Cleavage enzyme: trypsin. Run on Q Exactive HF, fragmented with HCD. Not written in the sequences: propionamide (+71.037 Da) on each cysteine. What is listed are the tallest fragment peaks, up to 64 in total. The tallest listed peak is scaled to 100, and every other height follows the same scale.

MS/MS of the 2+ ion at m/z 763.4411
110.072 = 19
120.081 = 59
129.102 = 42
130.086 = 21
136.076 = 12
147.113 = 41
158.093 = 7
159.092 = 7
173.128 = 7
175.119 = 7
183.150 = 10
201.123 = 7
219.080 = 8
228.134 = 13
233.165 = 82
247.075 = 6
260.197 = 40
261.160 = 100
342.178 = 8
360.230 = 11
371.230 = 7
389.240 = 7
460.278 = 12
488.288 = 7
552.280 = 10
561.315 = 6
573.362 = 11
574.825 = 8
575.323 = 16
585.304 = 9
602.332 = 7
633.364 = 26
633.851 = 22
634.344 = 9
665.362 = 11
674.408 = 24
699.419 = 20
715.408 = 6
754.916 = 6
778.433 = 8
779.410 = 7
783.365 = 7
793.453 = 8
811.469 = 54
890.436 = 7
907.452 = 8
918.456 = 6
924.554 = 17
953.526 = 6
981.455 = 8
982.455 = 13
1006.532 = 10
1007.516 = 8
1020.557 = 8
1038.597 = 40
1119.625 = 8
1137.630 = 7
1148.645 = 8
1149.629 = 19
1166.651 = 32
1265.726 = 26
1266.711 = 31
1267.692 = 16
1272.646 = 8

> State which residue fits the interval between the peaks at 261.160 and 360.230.
Difference 99.070, in line with valine (V) (residue mass 99.068).

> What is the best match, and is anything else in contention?
FLVQNIHTLAELK
How sure: 99%
Alternatives: none

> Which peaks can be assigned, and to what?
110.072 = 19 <H immonium>
120.081 = 59 <F immonium>
129.102 = 42 <y1-H2O>
130.086 = 21 <y1-NH3>
136.076 = 12 <none>
147.113 = 41 <y1>
158.093 = 7 <none>
159.092 = 7 <none>
173.128 = 7 <none>
175.119 = 7 <none>
183.150 = 10 <none>
201.123 = 7 <none>
219.080 = 8 <none>
228.134 = 13 <internal VQ>
233.165 = 82 <a2>
247.075 = 6 <none>
260.197 = 40 <y2>
261.160 = 100 <b2>
342.178 = 8 <internal VQN>
360.230 = 11 <b3>
371.230 = 7 <y3-H2O>
389.240 = 7 <y3>
460.278 = 12 <y4>
488.288 = 7 <b4>
552.280 = 10 <none>
561.315 = 6 <none>
573.362 = 11 <y5>
574.825 = 8 <y10-H2O++>
575.323 = 16 <y10-NH3++>
585.304 = 9 <b5-NH3>
602.332 = 7 <b5>
633.364 = 26 <y11++>
633.851 = 22 <b11++>
634.344 = 9 <none>
665.362 = 11 <none>
674.408 = 24 <y6>
699.419 = 20 <none>
715.408 = 6 <b6>
754.916 = 6 <none>
778.433 = 8 <none>
779.410 = 7 <none>
783.365 = 7 <none>
793.453 = 8 <y7-H2O>
811.469 = 54 <y7>
890.436 = 7 <none>
907.452 = 8 <none>
918.456 = 6 <none>
924.554 = 17 <y8>
953.526 = 6 <b8>
981.455 = 8 <none>
982.455 = 13 <none>
1006.532 = 10 <none>
1007.516 = 8 <none>
1020.557 = 8 <none>
1038.597 = 40 <y9>
1119.625 = 8 <b10-H2O>
1137.630 = 7 <none>
1148.645 = 8 <y10-H2O>
1149.629 = 19 <y10-NH3>
1166.651 = 32 <y10>
1265.726 = 26 <y11>
1266.711 = 31 <none>
1267.692 = 16 <none>
1272.646 = 8 <none>

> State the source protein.
Ribosome biogenesis protein BRX1 homolog (BRIX1, Q8TDN6), residues 141 to 153.

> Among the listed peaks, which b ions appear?
b2, b3, b4, b5, b6, b8 and b11.